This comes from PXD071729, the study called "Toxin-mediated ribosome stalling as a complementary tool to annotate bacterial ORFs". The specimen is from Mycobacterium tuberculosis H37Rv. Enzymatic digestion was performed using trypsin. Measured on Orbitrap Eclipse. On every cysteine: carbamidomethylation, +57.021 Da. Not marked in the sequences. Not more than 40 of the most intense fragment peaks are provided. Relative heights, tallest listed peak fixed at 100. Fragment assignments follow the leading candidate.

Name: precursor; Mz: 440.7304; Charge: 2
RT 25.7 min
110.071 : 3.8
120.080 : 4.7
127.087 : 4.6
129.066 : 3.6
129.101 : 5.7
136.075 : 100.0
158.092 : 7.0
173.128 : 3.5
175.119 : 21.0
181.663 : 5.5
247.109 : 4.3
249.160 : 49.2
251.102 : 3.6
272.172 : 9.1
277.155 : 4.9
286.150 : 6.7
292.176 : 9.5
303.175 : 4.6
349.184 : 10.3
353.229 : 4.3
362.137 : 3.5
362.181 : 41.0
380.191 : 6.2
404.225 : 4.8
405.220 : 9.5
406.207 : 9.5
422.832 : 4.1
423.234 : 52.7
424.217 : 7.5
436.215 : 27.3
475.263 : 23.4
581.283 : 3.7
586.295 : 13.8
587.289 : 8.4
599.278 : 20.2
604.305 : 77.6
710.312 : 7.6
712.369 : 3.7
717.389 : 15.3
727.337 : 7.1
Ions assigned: 175.119 y1 +R, 303.175 y2 +Q, 475.263 y4 +TA, 604.305 y5 +E, 717.389 y6 +I, 277.155 b2 +YI, 158.092 y1-NH3, 286.150 y2-NH3, 586.295 y5-H2O, 249.160 a2, 136.075 Y immonium
Call: YIETAQR
Certainty: very high
Mods: none; Mass error: +1.4 ppm; Cleavages seen: 5 of 6; Precursor neutral mass: 879.446 Da; Residues the ladder does not order: T4-A5